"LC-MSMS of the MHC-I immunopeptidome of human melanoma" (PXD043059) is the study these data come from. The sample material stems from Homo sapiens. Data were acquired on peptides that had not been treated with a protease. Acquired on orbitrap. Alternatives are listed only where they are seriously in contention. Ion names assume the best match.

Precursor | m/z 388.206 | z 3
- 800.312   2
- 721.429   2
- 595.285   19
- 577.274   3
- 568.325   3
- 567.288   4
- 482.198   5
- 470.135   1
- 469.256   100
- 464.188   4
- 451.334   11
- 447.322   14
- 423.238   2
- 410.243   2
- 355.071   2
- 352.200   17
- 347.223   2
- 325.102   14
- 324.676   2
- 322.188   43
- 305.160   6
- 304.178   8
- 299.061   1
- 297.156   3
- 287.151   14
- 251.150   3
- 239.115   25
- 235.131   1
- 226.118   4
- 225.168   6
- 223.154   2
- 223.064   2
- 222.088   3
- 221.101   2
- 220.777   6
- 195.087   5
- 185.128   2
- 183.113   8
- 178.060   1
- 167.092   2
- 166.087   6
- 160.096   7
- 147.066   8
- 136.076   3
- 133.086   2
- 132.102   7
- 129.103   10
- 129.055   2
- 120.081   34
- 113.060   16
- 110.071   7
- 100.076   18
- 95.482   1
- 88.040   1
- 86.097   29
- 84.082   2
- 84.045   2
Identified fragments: 166.087 = y1 +F; 322.188 = y2 +R; 469.256 = y3 +F; 235.131 = y3²⁺; 568.325 = y4 +V; 239.115 = b2 +TH; 352.200 = b3 +I; 423.238 = b4 +A; 595.285 = b6 +DG; 304.178 = y2-H2O; 305.160 = y2-NH3; 221.101 = b2-H2O; 577.274 = b6-H2O; 567.288 = a6; 185.128 = IA internal; 223.154 = HI-CO internal; 251.150 = HI internal; 86.097 = imm L/I; 88.040 = imm D; 110.071 = imm H; 120.081 = imm F
Top hit: THIADGVFRF (confident)
Explained intensity: 62%
Cleavages seen: 7 of 9
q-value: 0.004
Protein's organism: Homo sapiens
Order taken from the database: T1-H2, D5-G6